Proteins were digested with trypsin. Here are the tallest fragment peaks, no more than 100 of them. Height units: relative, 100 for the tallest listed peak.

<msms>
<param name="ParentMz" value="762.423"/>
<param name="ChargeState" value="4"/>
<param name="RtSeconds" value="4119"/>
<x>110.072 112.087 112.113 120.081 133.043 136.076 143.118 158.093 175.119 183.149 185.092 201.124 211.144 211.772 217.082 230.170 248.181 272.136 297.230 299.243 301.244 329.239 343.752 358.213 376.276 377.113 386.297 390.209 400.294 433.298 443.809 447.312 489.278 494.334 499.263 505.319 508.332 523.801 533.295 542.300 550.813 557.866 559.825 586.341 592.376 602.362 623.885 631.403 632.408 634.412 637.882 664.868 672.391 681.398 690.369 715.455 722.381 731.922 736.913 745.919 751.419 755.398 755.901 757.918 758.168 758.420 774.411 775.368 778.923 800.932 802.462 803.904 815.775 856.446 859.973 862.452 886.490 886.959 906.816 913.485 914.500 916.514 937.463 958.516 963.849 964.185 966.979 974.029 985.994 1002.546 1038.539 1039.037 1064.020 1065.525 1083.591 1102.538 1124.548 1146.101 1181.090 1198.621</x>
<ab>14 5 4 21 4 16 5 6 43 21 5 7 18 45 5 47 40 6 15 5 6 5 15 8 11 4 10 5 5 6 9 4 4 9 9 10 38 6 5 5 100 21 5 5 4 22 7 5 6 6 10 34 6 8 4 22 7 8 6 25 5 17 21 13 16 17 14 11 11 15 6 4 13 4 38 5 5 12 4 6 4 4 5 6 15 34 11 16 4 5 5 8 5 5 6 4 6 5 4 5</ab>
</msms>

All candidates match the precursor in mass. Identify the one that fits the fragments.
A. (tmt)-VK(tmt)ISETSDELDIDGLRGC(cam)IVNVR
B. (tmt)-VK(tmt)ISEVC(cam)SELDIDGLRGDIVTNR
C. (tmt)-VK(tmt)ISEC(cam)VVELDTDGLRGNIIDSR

B

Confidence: almost certain, 99%
Fragment assignments:
- 550.813: y10²⁺
- 230.170: tag ion
- 175.119: y1
- 859.973: b11²⁺
- 508.332: b5²⁺
- 664.868: y12²⁺
- 745.919: b9²⁺
- 602.362: y5
- 557.866: b6²⁺
- 758.420: b16³⁺
- 974.029: b13²⁺
- 758.168: precursor-NH3⁴⁺
- 343.752: b2²⁺
- 774.411: y7
- 757.918: precursor-H2O⁴⁺
- 815.775: b18³⁺
- 886.959: y16²⁺
- 966.979: y17²⁺
- 778.923: y14²⁺
- 637.882: b7²⁺
- 443.809: b4²⁺
- 681.398: b8²⁺
- 201.124: internal-IS
- 722.381: y13²⁺
- 301.244: a1
- 736.913: b9-H2O²⁺
- 913.485: y8-NH3
- 672.391: b8-H2O²⁺
- 1124.548: y20²⁺
- 802.462: b10²⁺
- 1083.591: y10-NH3
- 158.093: y1-NH3
- 272.136: y2-NH3
- 329.239: b1
- 400.294: b3²⁺
- 886.490: b20³⁺
- 1002.546: b14²⁺
- 1198.621: y11-NH3
- 217.082: internal-SE
- 542.300: y10-NH3²⁺
- 390.209: y3
- 112.087: imm(R-NH3)
- 906.816: y22³⁺
- 1181.090: y21²⁺
- 916.514: b12²⁺
- 489.278: y4
- 133.043: imm(C(cam))
- 377.113: internal-C(cam)SE